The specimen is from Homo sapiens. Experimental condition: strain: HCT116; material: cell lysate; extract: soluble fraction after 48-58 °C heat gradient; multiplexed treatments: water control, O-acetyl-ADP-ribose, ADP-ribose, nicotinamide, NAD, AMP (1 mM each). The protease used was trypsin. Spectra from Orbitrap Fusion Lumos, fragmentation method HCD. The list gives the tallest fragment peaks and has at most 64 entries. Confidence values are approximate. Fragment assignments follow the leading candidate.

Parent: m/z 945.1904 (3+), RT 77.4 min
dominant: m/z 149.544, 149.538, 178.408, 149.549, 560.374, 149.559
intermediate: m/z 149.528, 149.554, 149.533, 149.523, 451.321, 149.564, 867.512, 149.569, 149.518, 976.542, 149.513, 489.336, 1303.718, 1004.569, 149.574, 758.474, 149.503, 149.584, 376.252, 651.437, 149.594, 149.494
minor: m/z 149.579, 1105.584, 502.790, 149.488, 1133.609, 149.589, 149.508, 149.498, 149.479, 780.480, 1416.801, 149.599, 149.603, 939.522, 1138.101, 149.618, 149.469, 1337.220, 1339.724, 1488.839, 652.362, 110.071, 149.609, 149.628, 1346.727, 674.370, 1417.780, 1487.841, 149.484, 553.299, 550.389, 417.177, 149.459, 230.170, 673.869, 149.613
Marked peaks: {"451.321": "y1 +K[+304.2071]", "550.389": "y2 +V", "651.437": "y3 +T", "780.480": "y4 +E", "867.512": "y5 +S", "1004.569": "y6 +H", "502.790": "y6^2+", "1133.609": "y7 +E", "1303.718": "y9 +GL", "652.362": "y9^2+", "1416.801": "y10 +L", "1487.841": "y11 +A", "376.252": "b1 +[+304.2071]-A", "489.336": "b2 +L", "560.374": "b3 +A", "758.474": "b5 +PT", "976.542": "b6 +W[+31.9898]", "1105.584": "b7 +E", "1346.727": "b9 +QL", "939.522": "precursor-17^3+", "417.177": "int. PTW[+31.9898]", "110.071": "immonium H", "1488.839": "y11 13C"}
Top candidate: [+304.2071]-ALAPTW[+31.9898]EQLALGLEHSETVK[+304.2071] (90%)
PTMs: a TMTpro tag on the N-terminus, dioxidation on W6 and a TMTpro tag on K20
Elemental formula: C115[13C]14H207N27[15N]4O39
Calculated monoisotopic mass: 2832.5519 Da
Share of listed intensity explained: 28%
Protein: Thioredoxin domain-containing protein 5 (TXNDC5, Q8NBS9)
Residues: 222-241
Species: Homo sapiens
Measured neutral mass: 2832.549 Da